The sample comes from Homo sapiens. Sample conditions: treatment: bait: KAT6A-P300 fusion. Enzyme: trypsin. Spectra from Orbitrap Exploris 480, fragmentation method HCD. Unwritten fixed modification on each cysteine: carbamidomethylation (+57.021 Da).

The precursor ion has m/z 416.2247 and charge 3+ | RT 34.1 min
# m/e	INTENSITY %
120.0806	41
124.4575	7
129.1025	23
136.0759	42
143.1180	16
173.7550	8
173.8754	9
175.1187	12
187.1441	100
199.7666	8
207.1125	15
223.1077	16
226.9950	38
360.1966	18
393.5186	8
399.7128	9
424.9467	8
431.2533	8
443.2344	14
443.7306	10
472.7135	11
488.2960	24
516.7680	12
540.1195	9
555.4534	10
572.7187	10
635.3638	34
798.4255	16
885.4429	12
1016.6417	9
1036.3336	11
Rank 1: TIFSYFKGQR
Confidence: 0.99
Alternative assignments: nothing close
PTMs: none; Molecular formula: C59H87N15O15; Bond coverage: 7 of 9; From protein: Probable ATP-dependent RNA helicase DDX41 (DDX41, Q9UJV9); Species: Homo sapiens; Neutral mass: 1245.652 Da; Residues whose order the peaks leave open: T1-I2, G8-Q9
Matched peaks: y1 +R = 175.1187, y3 +GQ = 360.1966, y4 +K = 488.2960, y5 +F = 635.3638, y6 +Y = 798.4255, y6^2+ = 399.7128, y7 +S = 885.4429, y7^2+ = 443.2344, y8^2+ +F = 516.7680, a2 = 187.1441, imm F = 120.0806, imm Y = 136.0759